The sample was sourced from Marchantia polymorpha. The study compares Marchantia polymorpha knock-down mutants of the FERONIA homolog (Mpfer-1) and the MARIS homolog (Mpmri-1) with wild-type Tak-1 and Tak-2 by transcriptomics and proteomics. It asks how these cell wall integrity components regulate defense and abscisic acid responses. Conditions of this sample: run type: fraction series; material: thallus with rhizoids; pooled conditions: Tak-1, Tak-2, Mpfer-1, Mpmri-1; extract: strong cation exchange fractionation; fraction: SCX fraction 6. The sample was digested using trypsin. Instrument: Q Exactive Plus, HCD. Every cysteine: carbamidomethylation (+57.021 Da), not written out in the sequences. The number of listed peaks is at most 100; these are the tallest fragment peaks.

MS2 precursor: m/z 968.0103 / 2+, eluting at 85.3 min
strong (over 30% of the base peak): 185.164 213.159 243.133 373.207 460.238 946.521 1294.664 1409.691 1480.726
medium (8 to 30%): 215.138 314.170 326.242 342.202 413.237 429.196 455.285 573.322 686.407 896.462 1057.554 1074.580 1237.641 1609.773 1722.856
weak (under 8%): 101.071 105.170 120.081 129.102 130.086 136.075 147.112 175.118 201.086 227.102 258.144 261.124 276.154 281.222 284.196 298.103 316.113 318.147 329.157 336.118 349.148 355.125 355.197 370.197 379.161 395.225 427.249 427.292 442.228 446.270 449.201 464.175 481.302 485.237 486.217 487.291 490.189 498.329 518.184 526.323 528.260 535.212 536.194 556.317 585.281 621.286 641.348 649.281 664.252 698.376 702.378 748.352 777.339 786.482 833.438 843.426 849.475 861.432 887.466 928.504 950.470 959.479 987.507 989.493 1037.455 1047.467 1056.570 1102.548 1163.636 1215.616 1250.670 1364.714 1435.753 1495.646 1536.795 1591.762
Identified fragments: 147.112 [y1 +K] | 276.154 [y2 +E] | 373.207 [y3 +P] | 460.238 [y4 +S] | 573.322 [y5 +L] | 686.407 [y6 +L] | 849.475 [y7 +Y] | 946.521 [y8 +P] | 1074.580 [y9 +Q] | 1237.641 [y10 +Y] | 1294.664 [y11 +G] | 1409.691 [y12 +D] | 1480.726 [y13 +A] | 1609.773 [y14 +E] | 1722.856 [y15 +L] | 213.159 [b2 +LV] | 326.242 [b3 +L] | 455.285 [b4 +E] | 526.323 [b5 +A] | 641.348 [b6 +D] | 698.376 [b7 +G] | 861.432 [b8 +Y] | 989.493 [b9 +Q] | 129.102 [y1-H2O] | 130.086 [y1-NH3] | 258.144 [y2-H2O] | 355.197 [y3-H2O] | 442.228 [y4-H2O] | 928.504 [y8-H2O] | 1056.570 [y9-H2O] | 1057.554 [y9-NH3] | 1591.762 [y14-H2O] | 843.426 [b8-H2O] | 185.164 [a2] | 427.292 [a4] | 498.329 [a5] | 833.438 [a8] | 201.086 [int EA] | 215.138 [int LE-CO] | 227.102 [int PE] | 243.133 [int LE] | 261.124 [int PY] | 298.103 [int EAD-H2O] | 314.170 [int LEA] | 316.113 [int EAD] | 336.118 [int DGY] | 342.202 [int VLE] | 349.148 [int GYQ] | 413.237 [int VLEA] | 429.196 [int LEAD] | 464.175 [int DGYQ] | 487.291 [int PYLL] | 101.071 [immonium Q] | 136.075 [immonium Y]
Sequence: LVLEADGYQPYLLSPEK
Probability: 0.99
Runners-up: none close
Mods: none | Elemental formula: C90H139N19O28 | Calculated mass: 1934.0037 Da | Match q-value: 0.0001 | Organism: Marchantia polymorpha | Precursor neutral mass: 1934.006 Da | Residues whose order the peaks leave open: L1-V2